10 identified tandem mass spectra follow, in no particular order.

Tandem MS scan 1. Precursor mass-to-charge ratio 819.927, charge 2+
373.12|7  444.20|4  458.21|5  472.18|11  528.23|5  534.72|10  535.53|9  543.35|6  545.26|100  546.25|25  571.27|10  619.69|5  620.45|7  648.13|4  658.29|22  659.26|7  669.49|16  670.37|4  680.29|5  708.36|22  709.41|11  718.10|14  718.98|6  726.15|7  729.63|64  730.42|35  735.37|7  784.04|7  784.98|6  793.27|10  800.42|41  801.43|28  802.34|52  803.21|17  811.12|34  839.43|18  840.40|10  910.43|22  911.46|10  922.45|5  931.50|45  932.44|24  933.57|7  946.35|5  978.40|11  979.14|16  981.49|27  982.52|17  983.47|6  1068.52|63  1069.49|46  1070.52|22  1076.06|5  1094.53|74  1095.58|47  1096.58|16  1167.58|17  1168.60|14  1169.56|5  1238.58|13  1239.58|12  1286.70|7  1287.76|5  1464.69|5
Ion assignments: {"y5": 545.26, "y6 +I": 658.29, "y8 +AA": 800.42, "y9 +M": 931.50, "y10 +H": 1068.52, "y10(2+)": 534.72, "y11 +V": 1167.58, "y12 +A": 1238.58, "y13(2+) +V": 669.49, "y14(2+) +I": 726.15, "b5": 472.18, "b6 +V": 571.27, "b7 +H": 708.36, "b8 +M": 839.43, "b9 +A": 910.43, "b10 +A": 981.49, "b11 +I": 1094.53, "b15": 1464.69, "y5-NH3": 528.23, "a5": 444.20, "a6": 543.35, "a7": 680.29, "precursor-H2O(2+)": 811.12, "y5 iso1": 546.25, "y6 iso1": 659.26, "b7 iso1": 709.41, "b8 iso1": 840.40, "b9 iso1": 911.46, "y9 iso1": 932.44, "b10 iso1": 982.52, "y10 iso1": 1069.49, "b11 iso1": 1095.58, "y11 iso1": 1168.60, "y12 iso1": 1239.58}
Ranked matches:
- GMIVAVHMAAIPGTDR, 99%
Mods: none; Theoretical neutral mass: 1637.8382 Da; Cleavages seen: 11 of 15; Order taken from the database: G1-M2, P12-D15

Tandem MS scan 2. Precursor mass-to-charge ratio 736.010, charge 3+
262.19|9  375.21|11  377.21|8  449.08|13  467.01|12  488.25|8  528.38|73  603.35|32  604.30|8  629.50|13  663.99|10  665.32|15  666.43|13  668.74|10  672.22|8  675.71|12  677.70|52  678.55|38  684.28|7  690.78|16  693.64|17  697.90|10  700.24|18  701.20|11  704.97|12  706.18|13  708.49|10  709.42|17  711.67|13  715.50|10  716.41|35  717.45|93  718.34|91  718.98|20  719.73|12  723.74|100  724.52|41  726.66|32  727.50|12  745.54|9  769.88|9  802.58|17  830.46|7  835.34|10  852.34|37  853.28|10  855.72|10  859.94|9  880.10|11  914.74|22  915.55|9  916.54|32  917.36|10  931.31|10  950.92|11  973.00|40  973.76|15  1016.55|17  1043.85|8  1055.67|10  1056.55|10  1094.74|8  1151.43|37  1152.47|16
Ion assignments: {"y2 +SR": 262.19, "y3 +L": 375.21, "y4 +L": 488.25, "y5 +D": 603.35, "y6 +I": 716.41, "y9 +PEI": 1055.67, "y9(2+)": 528.38, "y11(2+) +SD": 629.50, "y12(2+) +P": 677.70, "b8": 852.34, "b11 +PSD": 1151.43, "b15(2+)": 802.58, "b16(2+) +D": 859.94, "b17(2+) +L": 916.54, "b18(2+) +L": 973.00, "b19(2+) +S": 1016.55, "b8-NH3": 835.34, "b9-H2O or y16(2+)": 931.31, "y5 iso1": 604.30, "b8 iso1": 853.28, "b11 iso1": 1152.47}
Ranked matches:
- DGGDTEYNPSDPEIIDLLSR, 90%
Mods: none; Theoretical neutral mass: 2205.0073 Da; Cleavages seen: 9 of 19; Order taken from the database: D1-N8, S10-D11, P12-I14

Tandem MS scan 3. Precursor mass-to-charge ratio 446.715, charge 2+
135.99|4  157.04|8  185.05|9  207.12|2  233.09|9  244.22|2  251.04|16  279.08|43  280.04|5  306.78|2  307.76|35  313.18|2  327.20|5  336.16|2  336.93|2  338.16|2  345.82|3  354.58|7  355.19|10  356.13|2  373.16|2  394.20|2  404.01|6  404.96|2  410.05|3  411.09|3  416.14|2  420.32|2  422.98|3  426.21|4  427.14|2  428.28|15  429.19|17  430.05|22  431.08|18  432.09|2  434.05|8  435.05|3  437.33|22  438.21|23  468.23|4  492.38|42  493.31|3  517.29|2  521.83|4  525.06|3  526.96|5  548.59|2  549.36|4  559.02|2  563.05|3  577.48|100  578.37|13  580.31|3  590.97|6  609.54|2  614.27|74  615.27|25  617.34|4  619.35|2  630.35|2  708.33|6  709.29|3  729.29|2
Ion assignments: {"y2 +PK": 244.22, "y4 +C[Carbamidomethyl]L": 517.29, "y5 +P": 614.27, "y5(2+)": 307.76, "b2 +YD": 279.08, "a2": 251.04, "y5 iso1": 615.27}
Ranked matches:
- YDPC[Carbamidomethyl]LPK, 85%
Mods: carbamidomethylation on C4; Theoretical neutral mass: 891.4160 Da; Cleavages seen: 3 of 6; Order taken from the database: Y1-D2, C4-L5, P6-K7

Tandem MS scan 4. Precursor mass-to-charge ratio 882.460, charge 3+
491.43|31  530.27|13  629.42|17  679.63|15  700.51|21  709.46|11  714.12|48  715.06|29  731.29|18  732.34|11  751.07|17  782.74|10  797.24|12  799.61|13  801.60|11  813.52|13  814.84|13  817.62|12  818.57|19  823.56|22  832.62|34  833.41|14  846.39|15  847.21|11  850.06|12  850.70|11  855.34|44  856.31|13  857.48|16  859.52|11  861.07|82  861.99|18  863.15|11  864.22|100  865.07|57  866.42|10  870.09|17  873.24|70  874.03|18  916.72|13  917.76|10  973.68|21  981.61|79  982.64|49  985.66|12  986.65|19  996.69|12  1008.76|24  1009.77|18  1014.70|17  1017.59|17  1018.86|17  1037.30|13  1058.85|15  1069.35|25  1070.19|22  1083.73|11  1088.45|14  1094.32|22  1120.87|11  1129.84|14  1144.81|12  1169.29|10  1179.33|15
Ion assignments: {"y6": 530.27, "y7 +V": 629.42, "y8 +A": 700.51, "y9 +L": 813.52, "y12 +QAA": 1083.73, "b21(2+)": 973.68, "b23(2+) +AV": 1058.85, "b24(2+) +A": 1094.32, "b26(2+) +AV": 1179.33, "y24(2+) or b25(2+)": 1129.84}
Ranked matches:
- GSSVGGSSNSKVPVSTMQAALAVAAVGGR, 90%
Mods: none; Theoretical neutral mass: 2644.3603 Da; Cleavages seen: 7 of 28; Order taken from the database: G1-M17, Q18-A20, A25-V26, G27-R29

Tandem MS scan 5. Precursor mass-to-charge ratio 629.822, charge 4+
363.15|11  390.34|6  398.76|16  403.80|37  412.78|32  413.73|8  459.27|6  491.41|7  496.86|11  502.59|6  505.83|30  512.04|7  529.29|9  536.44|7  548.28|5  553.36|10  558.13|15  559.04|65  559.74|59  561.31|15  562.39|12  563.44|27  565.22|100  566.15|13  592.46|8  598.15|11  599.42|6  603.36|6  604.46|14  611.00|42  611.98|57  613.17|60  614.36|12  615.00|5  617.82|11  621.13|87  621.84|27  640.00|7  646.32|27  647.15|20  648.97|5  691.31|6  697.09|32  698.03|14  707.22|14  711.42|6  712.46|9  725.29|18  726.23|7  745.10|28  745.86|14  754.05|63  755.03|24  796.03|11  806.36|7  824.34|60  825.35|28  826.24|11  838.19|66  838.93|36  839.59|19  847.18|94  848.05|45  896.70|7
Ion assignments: {"y10(2+)": 512.04, "y11(2+) +V": 561.31, "y12(2+) +V": 611.00, "y13(2+) +A": 646.32, "y14(2+) +T": 697.09, "y16(2+) +WN": 847.18, "y16(3+)": 565.22, "y17(2+) +V": 896.70, "b7": 725.29, "b7(2+)": 363.15, "b8 +V": 824.34, "b8(2+)": 412.78, "b9(2+) +W": 505.83, "b11(2+) +NT": 613.17, "b12(2+) +A": 648.97, "b7-H2O": 707.22, "b8-H2O": 806.36, "y15(2+) or y21(3+)": 754.05, "b7 iso1": 726.23, "b8 iso1": 825.35}
Ranked matches:
- DAAHNDTVWNTAVVIGHNGNIIGK, 90%
Mods: none; Theoretical neutral mass: 2515.2568 Da; Cleavages seen: 8 of 23; Order taken from the database: D1-T7, I15-K24

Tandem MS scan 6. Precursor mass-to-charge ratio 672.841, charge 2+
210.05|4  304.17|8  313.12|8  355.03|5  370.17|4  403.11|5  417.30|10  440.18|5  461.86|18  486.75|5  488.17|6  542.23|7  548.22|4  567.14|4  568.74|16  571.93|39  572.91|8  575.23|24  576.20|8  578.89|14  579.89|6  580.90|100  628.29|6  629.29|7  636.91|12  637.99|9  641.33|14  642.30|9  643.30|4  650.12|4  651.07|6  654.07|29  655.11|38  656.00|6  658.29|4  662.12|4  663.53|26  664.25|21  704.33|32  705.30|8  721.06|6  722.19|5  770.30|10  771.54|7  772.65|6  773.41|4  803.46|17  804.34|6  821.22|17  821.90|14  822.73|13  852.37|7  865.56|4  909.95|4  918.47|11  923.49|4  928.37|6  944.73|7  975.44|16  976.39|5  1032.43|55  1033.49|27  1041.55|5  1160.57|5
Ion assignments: {"y2 +ER": 304.17, "y3 +I": 417.30, "y5 +SA": 575.23, "y6 +E": 704.33, "y7 +V": 803.46, "y8 +D": 918.47, "y9 +G": 975.44, "y10 +G": 1032.43, "y11 +Q": 1160.57, "y11(2+)": 580.90, "b3 +ALQ": 313.12, "b4 +G": 370.17, "b6 +GD": 542.23, "b7 +V": 641.33, "b8 +E": 770.30, "b10 +SA": 928.37, "b11 +I": 1041.55, "y11-H2O(2+)": 571.93, "y5 iso1": 576.20, "y6 iso1": 705.30, "y7 iso1": 804.34, "y9 iso1": 976.39, "y10 iso1": 1033.49}
Ranked matches:
- ALQGGDVESAIER, 99%
Mods: none; Theoretical neutral mass: 1343.6681 Da; Cleavages seen: 9 of 12; Order taken from the database: A1-L2, S9-A10, E12-R13

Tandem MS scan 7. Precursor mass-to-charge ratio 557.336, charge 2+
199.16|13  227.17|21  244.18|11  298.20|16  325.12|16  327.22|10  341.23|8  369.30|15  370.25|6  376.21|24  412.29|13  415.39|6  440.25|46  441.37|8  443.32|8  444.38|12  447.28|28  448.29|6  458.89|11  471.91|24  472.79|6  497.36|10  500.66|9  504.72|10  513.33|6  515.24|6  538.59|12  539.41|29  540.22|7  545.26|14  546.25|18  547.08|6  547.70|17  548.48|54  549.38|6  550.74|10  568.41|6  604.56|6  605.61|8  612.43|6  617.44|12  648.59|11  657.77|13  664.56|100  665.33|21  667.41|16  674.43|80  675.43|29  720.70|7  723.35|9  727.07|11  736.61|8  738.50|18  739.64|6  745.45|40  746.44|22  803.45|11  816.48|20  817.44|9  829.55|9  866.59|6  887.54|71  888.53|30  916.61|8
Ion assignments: {"y4": 376.21, "y5 +A": 447.28, "y6 +V": 546.25, "y7 +A": 617.44, "y8 +G": 674.43, "y9 +A": 745.45, "y10 +A": 816.48, "y11 +A": 887.54, "y11(2+)": 444.38, "b2 +LL": 227.17, "b3 +A": 298.20, "b4 +A": 369.30, "b5 +A": 440.25, "b6 +G": 497.36, "b7 +A": 568.41, "b8 +V": 667.41, "b9 +A": 738.50, "b11 +GA": 866.59, "a2": 199.16, "a4": 341.23, "a5": 412.29, "precursor-H2O(2+)": 548.48, "b5 iso1": 441.37, "y5 iso1": 448.29, "y6 iso1": 547.08, "y8 iso1": 675.43, "b9 iso1": 739.64, "y9 iso1": 746.44, "y10 iso1": 817.44, "y11 iso1": 888.53}
Ranked matches:
- LLAAAGAVAGATK, 99%
Mods: none; Theoretical neutral mass: 1112.6554 Da; Cleavages seen: 9 of 12; Order taken from the database: G10-A11, T12-K13

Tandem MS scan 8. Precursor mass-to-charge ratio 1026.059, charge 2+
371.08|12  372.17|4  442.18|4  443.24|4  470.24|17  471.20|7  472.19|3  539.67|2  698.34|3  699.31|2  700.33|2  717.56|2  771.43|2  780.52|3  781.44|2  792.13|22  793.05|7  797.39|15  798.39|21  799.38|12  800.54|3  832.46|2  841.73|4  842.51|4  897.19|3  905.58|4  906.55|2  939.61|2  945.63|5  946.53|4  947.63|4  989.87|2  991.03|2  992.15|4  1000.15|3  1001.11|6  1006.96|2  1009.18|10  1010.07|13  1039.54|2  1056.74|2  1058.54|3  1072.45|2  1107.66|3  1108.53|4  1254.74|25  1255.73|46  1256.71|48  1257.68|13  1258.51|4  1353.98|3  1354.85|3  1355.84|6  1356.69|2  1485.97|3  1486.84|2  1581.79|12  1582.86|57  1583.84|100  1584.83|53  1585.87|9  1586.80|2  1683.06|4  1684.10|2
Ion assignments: {"y8": 832.46, "y9 +L": 945.63, "y12 +PLV": 1254.74, "y15 +PMV": 1581.79, "b3 +IEQ": 371.08, "b4 +V": 470.24, "b6 +PM": 698.34, "b7 +V": 797.39, "y7-NH3": 700.33, "b7-NH3": 780.52, "a4": 442.18, "b3 iso1": 372.17, "b4 iso1": 471.20}
Ranked matches:
- IEQVPMVPLVLDDAVEGVK, 90%
Mods: none; Theoretical neutral mass: 2050.1020 Da; Cleavages seen: 6 of 18; Order taken from the database: I1-Q3, P5-M6, P8-V10, D12-K19

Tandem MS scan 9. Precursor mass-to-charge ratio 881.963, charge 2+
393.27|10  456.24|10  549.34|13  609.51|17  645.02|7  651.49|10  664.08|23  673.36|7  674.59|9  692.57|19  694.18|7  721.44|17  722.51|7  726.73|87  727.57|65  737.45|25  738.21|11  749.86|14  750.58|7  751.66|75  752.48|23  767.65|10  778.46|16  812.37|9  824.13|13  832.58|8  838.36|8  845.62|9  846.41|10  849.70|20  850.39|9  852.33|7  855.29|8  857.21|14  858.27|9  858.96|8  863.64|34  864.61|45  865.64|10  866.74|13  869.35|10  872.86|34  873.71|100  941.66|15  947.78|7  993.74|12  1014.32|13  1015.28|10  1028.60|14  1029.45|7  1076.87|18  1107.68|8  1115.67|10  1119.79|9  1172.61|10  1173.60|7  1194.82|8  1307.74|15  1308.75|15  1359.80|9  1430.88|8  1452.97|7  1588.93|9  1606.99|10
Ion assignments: {"y10": 993.74, "y11 +N": 1107.68, "y12 +S": 1194.82, "y13 +L": 1307.74, "y16 +VAE": 1606.99, "b4": 456.24, "b8": 869.35, "b11(2+) +YNA": 609.51, "b12(2+) +A": 645.02, "b13 +A": 1359.80, "b14 +A": 1430.88, "b15(2+) +A": 751.66, "b16 +S": 1588.93, "b8-NH3": 852.33, "precursor-H2O(2+)": 872.86, "y13 iso1": 1308.75}
Ranked matches:
- RVAELSNVYNAAAAASR, 99%
Mods: none; Theoretical neutral mass: 1761.9122 Da; Cleavages seen: 12 of 16; Order taken from the database: V2-E4, Y9-A11

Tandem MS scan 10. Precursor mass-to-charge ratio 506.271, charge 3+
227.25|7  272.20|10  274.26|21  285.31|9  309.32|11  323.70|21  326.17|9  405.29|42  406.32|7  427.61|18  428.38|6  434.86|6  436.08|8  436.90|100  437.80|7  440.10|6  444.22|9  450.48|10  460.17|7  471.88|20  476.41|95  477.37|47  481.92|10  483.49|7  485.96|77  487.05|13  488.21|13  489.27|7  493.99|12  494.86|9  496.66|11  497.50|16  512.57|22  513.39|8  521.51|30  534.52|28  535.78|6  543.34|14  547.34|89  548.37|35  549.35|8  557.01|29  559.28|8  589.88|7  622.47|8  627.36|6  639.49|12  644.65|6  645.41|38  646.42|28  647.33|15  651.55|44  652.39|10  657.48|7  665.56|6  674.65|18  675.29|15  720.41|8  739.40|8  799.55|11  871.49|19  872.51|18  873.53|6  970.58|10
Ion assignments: {"y2 +VR": 274.26, "y3 +M": 405.29, "y4 +A": 476.41, "y5 +A": 547.34, "y6 +V": 646.42, "y8(2+) +PE": 436.90, "b6": 645.41, "b8 +PE": 871.49, "b9 +V": 970.58, "b9(2+)": 485.96, "b10(2+) +A": 521.51, "b11(2+) +A": 557.01, "b12(2+) +M": 622.47, "y12-H2O(2+)": 657.48, "b6-H2O": 627.36, "b10-H2O(2+)": 512.57, "y3 iso1": 406.32, "y5 iso1": 548.37, "y6 iso1": 647.33}
Ranked matches:
- GKLNTMPEVAAMVR, 90%
Mods: none; Theoretical neutral mass: 1515.7902 Da; Cleavages seen: 6 of 13; Order taken from the database: G1-M6, P7-E8, V13-R14

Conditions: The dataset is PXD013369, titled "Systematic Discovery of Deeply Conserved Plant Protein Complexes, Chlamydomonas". The sample material stems from Chlamydomonas reinhardtii. The digesting enzyme was trypsin. Fragment tolerance: 0.5 m/z.